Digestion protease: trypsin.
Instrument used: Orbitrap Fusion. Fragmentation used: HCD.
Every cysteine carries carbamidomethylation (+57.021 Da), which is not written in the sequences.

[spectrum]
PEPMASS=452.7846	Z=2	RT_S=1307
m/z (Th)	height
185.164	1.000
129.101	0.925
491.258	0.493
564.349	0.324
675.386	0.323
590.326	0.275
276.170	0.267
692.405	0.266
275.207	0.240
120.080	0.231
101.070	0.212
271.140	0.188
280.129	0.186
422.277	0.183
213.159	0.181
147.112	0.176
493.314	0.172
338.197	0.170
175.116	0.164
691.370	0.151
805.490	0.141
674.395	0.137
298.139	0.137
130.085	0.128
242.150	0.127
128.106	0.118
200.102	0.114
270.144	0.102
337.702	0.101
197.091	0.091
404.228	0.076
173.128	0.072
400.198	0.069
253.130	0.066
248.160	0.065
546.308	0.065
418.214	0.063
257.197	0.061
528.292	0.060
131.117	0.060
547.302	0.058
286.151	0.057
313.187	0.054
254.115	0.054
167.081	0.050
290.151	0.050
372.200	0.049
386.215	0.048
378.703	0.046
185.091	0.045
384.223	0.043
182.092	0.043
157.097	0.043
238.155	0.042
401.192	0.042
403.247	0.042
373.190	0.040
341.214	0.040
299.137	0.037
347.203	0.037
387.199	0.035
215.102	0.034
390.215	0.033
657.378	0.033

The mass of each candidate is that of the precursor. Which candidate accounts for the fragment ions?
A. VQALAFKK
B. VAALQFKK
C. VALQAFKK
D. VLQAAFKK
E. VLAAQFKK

(D)
b and y ions matched: 6 for A, 6 for B, 6 for C, 10 for D and 7 for E.

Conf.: firm, 99%
Fragment matches: {"a2+": 185.164, "y1-H2O+": 129.101, "y5+": 564.349, "y6-NH3+": 675.386, "int(FK)": 276.170, "y6+": 692.405, "y2+": 275.207, "immonium F": 120.080, "immonium Q": 101.070, "int(QAA)": 271.140, "y3+": 422.277, "b2+": 213.159, "y1+": 147.112, "y4+": 493.314, "y6-NH3++": 338.197, "y7+": 805.490, "y1-NH3+": 130.085, "int(LQ)": 242.150, "int(QA)": 200.102, "y2-H2O+": 257.197, "int(LQA)": 313.187, "int(AAF)": 290.151, "int(LQAA)": 384.223, "y7++": 403.247, "b3+": 341.214}